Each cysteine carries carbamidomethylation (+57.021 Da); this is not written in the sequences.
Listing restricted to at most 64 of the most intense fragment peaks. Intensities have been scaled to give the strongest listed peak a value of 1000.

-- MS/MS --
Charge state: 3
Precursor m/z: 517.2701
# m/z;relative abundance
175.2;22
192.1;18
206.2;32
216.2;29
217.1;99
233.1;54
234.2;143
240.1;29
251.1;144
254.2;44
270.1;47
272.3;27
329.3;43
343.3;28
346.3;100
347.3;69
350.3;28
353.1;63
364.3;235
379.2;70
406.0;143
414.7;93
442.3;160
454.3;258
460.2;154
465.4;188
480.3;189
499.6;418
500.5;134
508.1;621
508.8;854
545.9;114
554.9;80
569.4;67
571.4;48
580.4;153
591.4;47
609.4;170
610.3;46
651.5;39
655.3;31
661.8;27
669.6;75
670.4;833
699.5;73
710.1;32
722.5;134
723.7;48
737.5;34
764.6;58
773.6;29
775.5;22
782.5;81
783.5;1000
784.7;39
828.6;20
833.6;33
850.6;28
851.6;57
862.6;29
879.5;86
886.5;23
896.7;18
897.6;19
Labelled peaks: 175.2 y1 +R, 379.2 y3 +GF, 480.3 y4 +T, 609.4 y5 +E, 722.5 y6 +L, 851.6 y7 +E, 554.9 y9²⁺ +EK, 442.3 b4, 571.4 b5 +E, 699.5 b6 +K, 350.3 b6²⁺, 234.2 b6³⁺, 828.6 b7 +E, 414.7 b7²⁺, 591.4 y5-H2O, 545.9 y9-H2O²⁺, 406.0 b7-H2O²⁺, 610.3 y5 M+1, 723.7 y6 M+1
Hits:
1) VARDEKELETGFR 90%
PTMs: none; Molecular formula: C66H108N20O23; Error: -0.7 ppm; Explained intensity: 21%; Cleavages seen: 8 of 12; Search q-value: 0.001

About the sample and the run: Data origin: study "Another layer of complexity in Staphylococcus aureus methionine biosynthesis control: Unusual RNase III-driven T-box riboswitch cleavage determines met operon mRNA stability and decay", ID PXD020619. The sample originates from Staphylococcus aureus subsp. aureus str. Newman. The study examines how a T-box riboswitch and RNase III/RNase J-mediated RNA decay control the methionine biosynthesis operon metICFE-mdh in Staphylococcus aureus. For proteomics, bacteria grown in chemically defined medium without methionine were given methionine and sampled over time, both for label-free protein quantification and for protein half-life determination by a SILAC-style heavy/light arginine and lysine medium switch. Digestion: trypsin. Fragment m/z values are accurate only to about 0.5.